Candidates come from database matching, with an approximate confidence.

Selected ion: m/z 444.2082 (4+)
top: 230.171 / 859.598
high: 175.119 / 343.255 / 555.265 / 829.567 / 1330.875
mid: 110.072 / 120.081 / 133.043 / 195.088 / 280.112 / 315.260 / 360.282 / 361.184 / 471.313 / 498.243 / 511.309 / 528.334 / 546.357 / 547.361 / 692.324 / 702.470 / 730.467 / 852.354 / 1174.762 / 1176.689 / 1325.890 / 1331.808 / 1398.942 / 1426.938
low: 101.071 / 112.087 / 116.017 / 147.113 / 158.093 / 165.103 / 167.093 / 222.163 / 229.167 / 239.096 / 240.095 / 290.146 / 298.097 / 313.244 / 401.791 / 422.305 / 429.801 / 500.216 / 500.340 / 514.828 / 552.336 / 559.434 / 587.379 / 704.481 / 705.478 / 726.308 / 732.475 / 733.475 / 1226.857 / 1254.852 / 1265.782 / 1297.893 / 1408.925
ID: [+229.1629]-LQGSC[+57.0215]FC[+57.0215]HGHADR
Confidence: 99%
Calculated monoisotopic mass: 1772.8038 Da; Explained intensity: 45%; Bond coverage: 11 of 12; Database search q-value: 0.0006; Organism: Homo sapiens; Stretches of unproven order: S4-C5
Fragment matches:
m/z 101.07: immonium Q
m/z 110.07: immonium H
m/z 112.09: immonium R-NH3
m/z 120.08: immonium F
m/z 133.04: immonium C(cam)
m/z 158.09: y1-NH3
m/z 175.12: y1
m/z 230.17: intact tag
m/z 290.15: y2
m/z 315.26: a1
m/z 343.26: b1
m/z 361.18: y3
m/z 471.31: b2
m/z 498.24: y4
m/z 500.22: y8^2+
m/z 500.34: a3
m/z 511.31: b3-NH3
m/z 528.33: b3
m/z 555.27: y5
m/z 692.32: y6
m/z 852.35: y7

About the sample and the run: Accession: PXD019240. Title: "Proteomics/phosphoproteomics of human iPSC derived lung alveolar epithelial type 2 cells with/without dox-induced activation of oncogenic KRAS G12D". The sample comes from Homo sapiens. Cleaved with trypsin. Data were collected on Q Exactive HF-X. Charge deconvolution was applied to those fragments whose charge was readable.